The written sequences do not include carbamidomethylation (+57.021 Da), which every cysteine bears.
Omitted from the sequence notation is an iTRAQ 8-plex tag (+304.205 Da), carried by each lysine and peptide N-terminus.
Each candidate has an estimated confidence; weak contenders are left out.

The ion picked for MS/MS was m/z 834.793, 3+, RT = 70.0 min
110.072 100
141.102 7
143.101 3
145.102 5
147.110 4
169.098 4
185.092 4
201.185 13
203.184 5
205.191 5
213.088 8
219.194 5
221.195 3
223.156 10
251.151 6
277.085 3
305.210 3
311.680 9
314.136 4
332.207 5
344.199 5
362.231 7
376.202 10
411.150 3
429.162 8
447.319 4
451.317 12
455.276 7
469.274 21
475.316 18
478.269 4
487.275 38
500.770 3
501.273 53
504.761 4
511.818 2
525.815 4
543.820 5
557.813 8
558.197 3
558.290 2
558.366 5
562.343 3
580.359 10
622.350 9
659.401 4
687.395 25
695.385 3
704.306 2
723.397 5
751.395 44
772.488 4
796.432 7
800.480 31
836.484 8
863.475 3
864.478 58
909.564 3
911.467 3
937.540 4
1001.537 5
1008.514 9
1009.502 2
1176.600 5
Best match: GLM(+15.99)ELHLVLPAPDTDEK
Confidence in the match: near certain, 99%
Not ruled out: n/a
Elemental formula: C97[13C]14H184N26[15N]2O34S
Theoretical neutral mass: 2501.3661 Da
Explained intensity: 74%
Backbone bonds with an ion: 14 of 16
Residues the ladder does not order: V8-L9, P10-A11
Ion assignments:
  451.317 y1
  580.359 y2
  695.385 y3
  796.432 y4
  911.467 y5
  1008.514 y6
  504.761 y6 2+
  1176.600 y8
  362.231 b1
  475.316 b2
  622.350 b3
  751.395 b4
  864.478 b5
  1001.537 b6
  501.273 b6 2+
  557.813 b7 2+
  562.343 y2-H2O
  687.395 b4-CH4SO
  800.480 b5-CH4SO
  937.540 b6-CH4SO
  447.319 a2
  723.397 a4
  836.484 a5
  141.102 internal-PA-CO
  169.098 internal-PA
  185.092 internal-PD-CO
  213.088 internal-PD
  223.156 internal-LH-CO
  251.151 internal-LH
  277.085 internal-M(+15.99)E
  314.136 internal-PDT
  429.162 internal-PDTD
  558.197 internal-PDTDE
  110.072 imm. H
  305.210 tag ion
  1009.502 y6 iso1

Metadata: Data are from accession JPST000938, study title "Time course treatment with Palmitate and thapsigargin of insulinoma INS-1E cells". Species: Rattus rattus. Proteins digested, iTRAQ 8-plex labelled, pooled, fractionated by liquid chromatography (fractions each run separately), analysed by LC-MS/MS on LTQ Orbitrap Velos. Experimental condition: material: INS-1E insulinoma cells; strain: INS-1E. Digest: trypsin. How were the spectra acquired? On LTQ Orbitrap Velos, using HCD.